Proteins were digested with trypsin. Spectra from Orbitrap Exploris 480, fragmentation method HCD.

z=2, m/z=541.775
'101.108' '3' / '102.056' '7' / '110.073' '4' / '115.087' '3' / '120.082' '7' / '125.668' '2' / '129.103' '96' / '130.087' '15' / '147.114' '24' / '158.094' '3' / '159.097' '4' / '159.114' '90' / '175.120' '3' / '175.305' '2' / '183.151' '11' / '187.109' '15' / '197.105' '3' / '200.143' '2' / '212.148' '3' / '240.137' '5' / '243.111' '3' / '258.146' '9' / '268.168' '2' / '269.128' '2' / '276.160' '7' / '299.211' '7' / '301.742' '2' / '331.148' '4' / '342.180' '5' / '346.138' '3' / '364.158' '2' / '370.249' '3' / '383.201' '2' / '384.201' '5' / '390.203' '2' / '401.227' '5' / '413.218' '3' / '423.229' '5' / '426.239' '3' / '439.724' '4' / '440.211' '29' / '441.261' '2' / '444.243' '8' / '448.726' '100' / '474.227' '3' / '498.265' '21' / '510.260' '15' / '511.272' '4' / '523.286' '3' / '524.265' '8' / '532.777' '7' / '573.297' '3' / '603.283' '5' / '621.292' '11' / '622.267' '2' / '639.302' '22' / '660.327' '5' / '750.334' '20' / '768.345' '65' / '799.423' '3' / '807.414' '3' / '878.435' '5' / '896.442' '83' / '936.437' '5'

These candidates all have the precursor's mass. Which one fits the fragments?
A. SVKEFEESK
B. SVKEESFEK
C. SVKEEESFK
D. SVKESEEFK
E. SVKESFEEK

Candidate B. Ion types: b and y; matched: 9 for A, 14 for B, 11 for C, 11 for D and 10 for E.

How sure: secure
Explained peaks:
y7^2	448.726
y1-H2O	129.103
a2	159.114
y7	896.442
y6	768.345
y7-NH3^2	440.211
y1	147.114
y5	639.302
y8^2	498.265
y6-H2O	750.334
b2	187.109
y4	510.260
y1-NH3	130.087
y5-H2O	621.292
y2-H2O	258.146
b4	444.243
precursor-H2O^2	532.777
imm(F)	120.082
y2	276.160
imm(E)	102.056
b8	936.437
y3	423.229
y7-H2O	878.435
b6	660.327
y7-H2O^2	439.724
imm(K)	101.108
b4-H2O	426.239
b5	573.297
internal KEES	474.227